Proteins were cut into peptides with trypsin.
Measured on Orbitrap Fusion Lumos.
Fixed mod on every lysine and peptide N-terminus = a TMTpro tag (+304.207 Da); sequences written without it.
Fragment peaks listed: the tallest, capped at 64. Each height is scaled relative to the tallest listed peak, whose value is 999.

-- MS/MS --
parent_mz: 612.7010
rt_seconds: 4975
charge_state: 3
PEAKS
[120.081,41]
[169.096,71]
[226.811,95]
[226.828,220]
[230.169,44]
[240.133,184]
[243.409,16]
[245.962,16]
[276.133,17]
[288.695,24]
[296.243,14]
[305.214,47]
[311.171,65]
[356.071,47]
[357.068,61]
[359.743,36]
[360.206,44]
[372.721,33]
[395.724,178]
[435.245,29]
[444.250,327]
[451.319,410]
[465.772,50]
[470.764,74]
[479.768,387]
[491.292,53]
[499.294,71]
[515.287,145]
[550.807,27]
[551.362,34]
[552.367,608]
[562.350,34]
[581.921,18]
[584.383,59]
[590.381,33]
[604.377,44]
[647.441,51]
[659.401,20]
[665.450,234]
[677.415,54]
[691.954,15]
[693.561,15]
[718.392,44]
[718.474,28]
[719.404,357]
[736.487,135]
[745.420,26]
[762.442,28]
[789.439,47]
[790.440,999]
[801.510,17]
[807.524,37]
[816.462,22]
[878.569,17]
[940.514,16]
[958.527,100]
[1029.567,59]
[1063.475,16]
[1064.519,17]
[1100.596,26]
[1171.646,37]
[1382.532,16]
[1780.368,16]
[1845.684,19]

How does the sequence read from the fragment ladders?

The neutral mass is 1835.081 Da for the 3+ precursor at m/z 612.7010.

y series, read from the C-terminus, beginning at water plus a proton (19.018):
y1 451.319: +432.301 = K(+304.21)
y2 552.367: +101.048 = T
y3 665.450: +113.083 = L/I
y4 736.487: +71.037 = A
y5 807.524: +71.037 = A
y6 878.569: +71.045 = A
Remaining mass between the last y ion and MH+: 957.52 = residues left unassigned

With a proton (1.007) as the starting point, the b ladder from the N-terminus reads:
b1 491.292: +490.285 = W with the terminal +304.21
b2 604.377: +113.085 = L/I
b3 719.404: +115.027 = D
b4 790.440: +71.036 = A
b6 958.527: +168.087 = tentatively A + P, order unknown
b7 1029.567: +71.040 = A
b8 1100.596: +71.029 = A
b9 1171.646: +71.050 = A
Between the last b ion and the whole peptide (MH+ - H2O): 646.43 = residues left unassigned

That gives WLDA[168.087 Da]AAALTK; these steps do not settle the rest. Each L may be isoleucine.

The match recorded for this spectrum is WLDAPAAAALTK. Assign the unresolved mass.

The gap of 168.087 is PA, calculated 168.090.
The peptide's calculated mass is 1835.080 Da.

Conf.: very strong
Peak assignments: 169.096 -> internal AP, 240.133 -> internal APA, 305.214 -> intact tag, 311.171 -> internal APAA, 359.743 -> y4-H2O++, 451.319 -> y1+, 491.292 -> b1+, 552.367 -> y2+, 604.377 -> b2+, 647.441 -> y3-H2O+, 665.450 -> y3+, 718.474 -> y4-H2O+, 719.404 -> b3+, 736.487 -> y4+, 762.442 -> a4+, 790.440 -> b4+, 807.524 -> y5+, 878.569 -> y6+, 940.514 -> b6-H2O+, 958.527 -> b6+, 1029.567 -> b7+, 1100.596 -> b8+, 1171.646 -> b9+